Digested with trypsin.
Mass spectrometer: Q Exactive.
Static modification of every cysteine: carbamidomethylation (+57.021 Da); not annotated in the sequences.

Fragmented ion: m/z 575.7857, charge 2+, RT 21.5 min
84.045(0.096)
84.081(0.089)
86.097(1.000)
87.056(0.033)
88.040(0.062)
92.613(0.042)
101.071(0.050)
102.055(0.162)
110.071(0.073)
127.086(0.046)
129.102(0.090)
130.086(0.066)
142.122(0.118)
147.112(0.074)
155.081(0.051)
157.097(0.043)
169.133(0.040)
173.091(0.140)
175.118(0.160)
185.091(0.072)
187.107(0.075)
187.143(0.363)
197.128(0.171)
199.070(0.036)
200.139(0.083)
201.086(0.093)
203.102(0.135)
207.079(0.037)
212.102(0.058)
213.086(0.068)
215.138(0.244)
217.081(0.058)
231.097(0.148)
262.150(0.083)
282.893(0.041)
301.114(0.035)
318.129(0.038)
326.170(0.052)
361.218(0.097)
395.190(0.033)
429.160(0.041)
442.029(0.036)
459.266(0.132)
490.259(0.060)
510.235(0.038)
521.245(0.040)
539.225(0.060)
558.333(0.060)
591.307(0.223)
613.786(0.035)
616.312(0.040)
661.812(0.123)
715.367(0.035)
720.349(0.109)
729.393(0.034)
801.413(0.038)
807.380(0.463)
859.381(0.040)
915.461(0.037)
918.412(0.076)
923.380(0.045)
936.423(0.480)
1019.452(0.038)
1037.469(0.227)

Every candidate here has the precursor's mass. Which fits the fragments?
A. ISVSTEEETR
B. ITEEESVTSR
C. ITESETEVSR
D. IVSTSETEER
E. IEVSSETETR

C, that is, ITESETEVSR.

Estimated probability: 99%
Fragment matches: 86.097 is imm. L/I, 936.423 is y8, 807.380 is y7, 187.143 is a2, 215.138 is b2, 1037.469 is y9, 591.307 is y5, 197.128 is b2-H2O, 102.055 is imm. E, 175.118 is y1, 231.097 is internal TE, 203.102 is internal TE-CO, 720.349 is y6, 361.218 is y3, 84.045 is imm. E-H2O, 262.150 is y2, 918.412 is y8-H2O, 187.107 is internal VS, 213.086 is internal TE-H2O, 490.259 is y4, 217.081 is internal ES, 326.170 is b3-H2O, 510.235 is y9-H2O++, 1019.452 is y9-H2O, 318.129 is internal TES, 199.070 is internal ES-H2O, 395.190 is y7-H2O++